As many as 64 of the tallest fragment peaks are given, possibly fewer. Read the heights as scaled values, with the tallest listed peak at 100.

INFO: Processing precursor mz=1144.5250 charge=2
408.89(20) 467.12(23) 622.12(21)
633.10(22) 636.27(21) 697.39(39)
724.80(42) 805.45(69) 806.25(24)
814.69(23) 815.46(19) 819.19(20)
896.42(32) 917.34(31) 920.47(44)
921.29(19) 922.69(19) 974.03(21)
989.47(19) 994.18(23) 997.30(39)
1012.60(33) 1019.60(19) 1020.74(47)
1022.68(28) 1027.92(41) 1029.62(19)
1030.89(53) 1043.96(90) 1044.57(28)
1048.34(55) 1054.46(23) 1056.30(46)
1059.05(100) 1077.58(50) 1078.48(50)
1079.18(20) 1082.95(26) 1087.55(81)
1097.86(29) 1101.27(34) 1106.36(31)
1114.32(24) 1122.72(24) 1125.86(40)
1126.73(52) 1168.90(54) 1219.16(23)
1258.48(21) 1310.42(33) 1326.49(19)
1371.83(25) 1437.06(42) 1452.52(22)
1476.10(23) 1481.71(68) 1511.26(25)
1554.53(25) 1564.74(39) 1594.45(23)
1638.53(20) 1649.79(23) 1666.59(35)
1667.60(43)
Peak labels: 805.45 y8, 920.47 y9 +D, 1019.60 y10 +V, 1106.36 y11 +S, 1310.42 y13 +FG, 1481.71 y15 +GN, 1666.59 y17 +GQ, 622.12 b5, 1649.79 y17-NH3, 921.29 y9 M+1, 1667.60 y17 M+1
Possible sequences:
  YMLVDGQGNFGSVDGDNAAAMR: 0.90
Intensity explained: 18% | Backbone bonds with an ion: 7 of 21 | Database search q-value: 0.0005 | Measured neutral mass: 2287.035 Da | Residues the ladder does not order: Y1-D5, G6-Q7, G8-N9, F10-G11, G15-R22

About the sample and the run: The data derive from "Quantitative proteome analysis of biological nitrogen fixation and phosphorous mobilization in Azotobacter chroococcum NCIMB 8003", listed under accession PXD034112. Label-free quantitative proteomics of the free-living diazotroph Azotobacter chroococcum grown under nitrogen-fixing (diazotrophic) and/or phosphorus-mobilizing conditions. Cells were sampled at matched growth and consumption rates to compare proteome changes between conditions. The dataset was later reanalysed to test how statistical methods affect functional enrichment. The sample: organism: Azotobacter chroococcum; strain: NCIMB 8003; material: cells. The proteins were cleaved with trypsin. Setup: Orbitrap Fusion, CID. Fragment tolerance: 0.5 m/z.